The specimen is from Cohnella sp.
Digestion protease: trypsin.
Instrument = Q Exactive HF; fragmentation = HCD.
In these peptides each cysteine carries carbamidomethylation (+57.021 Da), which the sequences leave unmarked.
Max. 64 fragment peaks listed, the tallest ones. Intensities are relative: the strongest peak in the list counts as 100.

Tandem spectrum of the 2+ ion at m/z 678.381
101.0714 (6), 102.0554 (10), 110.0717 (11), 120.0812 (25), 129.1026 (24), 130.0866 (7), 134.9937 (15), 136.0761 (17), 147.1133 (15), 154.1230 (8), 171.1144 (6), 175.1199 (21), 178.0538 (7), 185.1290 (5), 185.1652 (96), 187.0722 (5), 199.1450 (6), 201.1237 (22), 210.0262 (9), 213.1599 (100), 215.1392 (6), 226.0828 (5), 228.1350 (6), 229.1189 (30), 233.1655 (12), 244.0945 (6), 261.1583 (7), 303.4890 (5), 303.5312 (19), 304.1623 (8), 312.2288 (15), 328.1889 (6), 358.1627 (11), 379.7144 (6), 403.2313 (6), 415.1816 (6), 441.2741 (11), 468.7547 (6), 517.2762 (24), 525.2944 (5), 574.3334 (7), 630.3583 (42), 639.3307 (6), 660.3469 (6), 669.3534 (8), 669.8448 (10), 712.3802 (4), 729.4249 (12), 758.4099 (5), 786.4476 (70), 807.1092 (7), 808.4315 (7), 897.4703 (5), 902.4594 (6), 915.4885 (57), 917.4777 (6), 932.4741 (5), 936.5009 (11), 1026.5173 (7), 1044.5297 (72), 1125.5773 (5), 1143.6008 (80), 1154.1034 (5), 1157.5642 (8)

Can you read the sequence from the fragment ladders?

The precursor ion at m/z 678.381 carries charge 2+, so its neutral mass is 1354.747 Da.

y ions read from the C-terminal end; the starting point is water plus a proton (19.018):
y1 175.1199: +156.1021 = R
y2 304.1623: +129.0424 = E
y3 403.2313: +99.0690 = V
y4 517.2762: +114.0449 = N
y5 630.3583: +113.0821 = L/I
y6 729.4249: +99.0666 = V
y7 786.4476: +57.0227 = G
y8 915.4885: +129.0409 = E
y9 1044.5297: +129.0412 = E
y10 1143.6008: +99.0711 = V
Mass difference, last y ion to MH+: 212.15 = maybe L/I + V; order not shown

The b ladder begins at 1.007 (a proton) and is read from the N-terminus:
b2 213.1599: +212.1526 = maybe L/I + V; order not shown
b3 312.2288: +99.0689 = V
b4 441.2741: +129.0453 = E

That gives (212.1526 Da)VEEGVLNVER; these steps do not settle the rest. Mass does not tell L from I, so L stands for either.

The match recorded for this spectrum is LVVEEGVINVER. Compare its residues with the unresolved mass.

Gap 212.1526 -> LV (212.152)
Calculated mass 1354.746 Da; observed 1354.747 Da.

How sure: 99%
Labelled peaks:
102.0554 → immonium E
175.1199 → y(1)
185.1652 → a(2)
187.0722 → internal-EG
199.1450 → internal-VV
201.1237 → internal-VE-CO
213.1599 → b(2)
228.1350 → internal-IN
229.1189 → internal-VE
304.1623 → y(2)
312.2288 → b(3)
328.1889 → internal-VVE
358.1627 → internal-VEE
403.2313 → y(3)
415.1816 → internal-VEEG
441.2741 → b(4)
517.2762 → y(4)
630.3583 → y(5)
729.4249 → y(6)
786.4476 → y(7)
915.4885 → y(8)
936.5009 → b(9)-NH3
1026.5173 → y(9)-H2O
1044.5297 → y(9)
1143.6008 → y(10)